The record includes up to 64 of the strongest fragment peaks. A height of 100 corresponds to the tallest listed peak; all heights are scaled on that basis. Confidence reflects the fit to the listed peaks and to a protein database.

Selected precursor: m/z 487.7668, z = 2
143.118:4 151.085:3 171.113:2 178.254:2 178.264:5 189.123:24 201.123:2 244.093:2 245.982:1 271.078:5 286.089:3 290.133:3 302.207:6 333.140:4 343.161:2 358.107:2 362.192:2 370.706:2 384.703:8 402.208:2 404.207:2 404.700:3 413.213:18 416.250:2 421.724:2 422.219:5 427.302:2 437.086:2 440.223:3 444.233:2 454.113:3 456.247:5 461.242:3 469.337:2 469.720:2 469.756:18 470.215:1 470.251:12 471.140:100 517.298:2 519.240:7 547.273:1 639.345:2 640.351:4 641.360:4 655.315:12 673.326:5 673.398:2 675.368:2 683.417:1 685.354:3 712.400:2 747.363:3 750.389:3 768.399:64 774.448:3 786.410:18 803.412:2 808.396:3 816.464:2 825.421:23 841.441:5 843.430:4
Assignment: EATRTNIGI
Assignment confidence: 99%
Modified residues: none | Calculated monoisotopic mass: 973.5193 Da | Precursor error: -0.2 ppm | Explained intensity: 45% | Protein match: Rho GTPase-activating protein 29 (ARHGAP29, Q52LW3) | Position in protein: 245-253 | Organism: Homo sapiens | Observed mass: 973.519 Da | Order not shown by the fragments: E1-A2
Peak labels: {"y(2)-18": 171.11, "y(2)": 189.12, "y(3)": 302.21, "b(7)-18^2+": 384.70, "b(8)-18^2+": 413.21, "y(4)": 416.25, "b(8)^2+": 422.22, "b(4)-18": 440.22, "y(5)": 517.30, "b(6)-18": 655.32, "b(6)": 673.33, "y(6)": 673.40, "b(7)-18": 768.40, "y(7)": 774.45, "b(7)": 786.41, "b(8)-18": 825.42, "b(8)": 843.43}

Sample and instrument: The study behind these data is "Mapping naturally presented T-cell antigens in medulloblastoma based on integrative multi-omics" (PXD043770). Species sampled: Homo sapiens. The sample: material: brain tumor tissue; clinical group: medulloblastoma; extract: HLA class I immunoprecipitation (W6/32). Digestion enzyme: none used. Fragment spectra were generated by CID and measured on Orbitrap Fusion Lumos.